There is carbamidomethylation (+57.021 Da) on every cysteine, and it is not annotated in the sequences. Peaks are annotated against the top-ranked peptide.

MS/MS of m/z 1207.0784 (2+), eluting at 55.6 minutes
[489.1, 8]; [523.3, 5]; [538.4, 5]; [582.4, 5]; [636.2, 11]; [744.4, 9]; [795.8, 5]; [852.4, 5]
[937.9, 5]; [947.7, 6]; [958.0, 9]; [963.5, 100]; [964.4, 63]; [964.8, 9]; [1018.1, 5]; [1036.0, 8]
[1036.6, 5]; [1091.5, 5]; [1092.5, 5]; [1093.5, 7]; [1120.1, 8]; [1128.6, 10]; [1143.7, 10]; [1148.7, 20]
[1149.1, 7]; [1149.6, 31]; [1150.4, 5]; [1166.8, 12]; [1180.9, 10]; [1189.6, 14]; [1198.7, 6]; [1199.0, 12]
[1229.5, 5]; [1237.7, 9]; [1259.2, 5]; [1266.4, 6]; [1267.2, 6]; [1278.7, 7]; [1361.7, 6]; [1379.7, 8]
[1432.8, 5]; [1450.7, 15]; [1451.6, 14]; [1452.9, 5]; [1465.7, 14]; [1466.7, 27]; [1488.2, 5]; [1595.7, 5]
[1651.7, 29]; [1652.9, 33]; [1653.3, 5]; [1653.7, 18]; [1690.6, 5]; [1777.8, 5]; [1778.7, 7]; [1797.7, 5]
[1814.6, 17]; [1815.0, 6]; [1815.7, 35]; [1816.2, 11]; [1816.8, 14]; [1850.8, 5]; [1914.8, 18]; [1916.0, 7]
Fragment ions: b7-NH3 = 582.4, y6 = 636.2, b8-H2O = 744.4, y9 = 963.5, y9 iso1 = 964.4, y10 = 1091.5, b23²⁺ = 1120.1, y11 = 1148.7, precursor-NH3²⁺ = 1199.0, y13-NH3 = 1361.7, b15-H2O = 1432.8, b15 = 1450.7, b15 iso1 = 1451.6, y14 = 1465.7, y16 = 1651.7, y16 iso1 = 1652.9, b18 = 1777.8, b18 iso1 = 1778.7, y17-NH3 = 1797.7, y17 = 1814.6
Potential peptides:
- ASGQGVVYGESTEGKPTEGGYIAR (prob. 90%)
Share of listed intensity explained: 49%
Protein match: MSP domain-containing protein (AB1Y20_013038, A0AB34IKE5)
Position in protein: 182-205
Protein's organism: Prymnesium parvum

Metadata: Material from Prymnesium parvum was analysed. Sample conditions: strain: 12B1; material: lyophilized cell pellet; extract: tryptic peptides (urea/SDS lysate). The protein sample was treated with trypsin for digestion. The mass spectrometer used was Orbitrap Fusion, with CID as the fragmentation method. The fragment scans are low resolution (about ±0.5 m/z).